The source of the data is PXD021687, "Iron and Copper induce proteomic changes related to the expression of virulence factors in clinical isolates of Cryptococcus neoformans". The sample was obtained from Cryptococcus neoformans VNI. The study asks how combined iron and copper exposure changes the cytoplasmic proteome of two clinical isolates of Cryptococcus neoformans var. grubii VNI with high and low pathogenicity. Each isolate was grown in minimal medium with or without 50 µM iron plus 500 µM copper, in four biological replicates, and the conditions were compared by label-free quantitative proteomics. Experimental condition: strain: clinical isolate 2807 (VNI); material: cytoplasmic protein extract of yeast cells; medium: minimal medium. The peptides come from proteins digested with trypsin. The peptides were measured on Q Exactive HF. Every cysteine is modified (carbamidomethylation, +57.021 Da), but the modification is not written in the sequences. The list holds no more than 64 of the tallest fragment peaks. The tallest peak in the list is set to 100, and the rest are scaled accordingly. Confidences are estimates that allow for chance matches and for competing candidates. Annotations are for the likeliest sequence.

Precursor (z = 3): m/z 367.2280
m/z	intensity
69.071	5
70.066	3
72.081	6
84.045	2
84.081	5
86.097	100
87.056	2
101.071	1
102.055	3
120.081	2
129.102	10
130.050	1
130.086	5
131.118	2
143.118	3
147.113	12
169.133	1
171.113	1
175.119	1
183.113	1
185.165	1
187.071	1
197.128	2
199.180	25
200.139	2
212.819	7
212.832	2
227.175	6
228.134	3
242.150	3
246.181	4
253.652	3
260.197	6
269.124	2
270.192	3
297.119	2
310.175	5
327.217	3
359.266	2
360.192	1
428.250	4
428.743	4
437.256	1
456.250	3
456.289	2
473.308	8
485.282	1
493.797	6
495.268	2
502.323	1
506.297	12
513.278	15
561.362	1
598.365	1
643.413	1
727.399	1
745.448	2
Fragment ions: y1 +K (147.11), y2 +I (260.20), y4 +LE (502.32), y6 +DK (745.45), y7++ +Q (437.26), y8++ +L (493.80), b2 +IL (227.18), y1-H2O (129.10), y1-NH3 (130.09), y7-H2O++ (428.25), y7-NH3++ (428.74), y8-NH3++ (485.28), a2 (199.18), LQ internal (242.15), imm(E-H2O) (84.05), imm(K-NH3) (84.08), imm(L/I) (86.10), imm(Q) (101.07), imm(E) (102.06)
Likeliest peptide: ILQDKLEIK
Assignment confidence: 90%
Precursor mass error: -2.4 ppm; Explained intensity: 63%; Cleavages seen: 6 of 8; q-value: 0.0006; Protein: ubiquitinyl hydrolase 1 (CNAG_05650, J9W030); Location: 297-305; Precursor neutral mass: 1098.662 Da
Looks chimeric with: RIGEGINLVK [z=3] - y2 (246.18), b2 (270.19), y3 (359.27), y4 (473.31), b5 (513.28), y6 (643.41)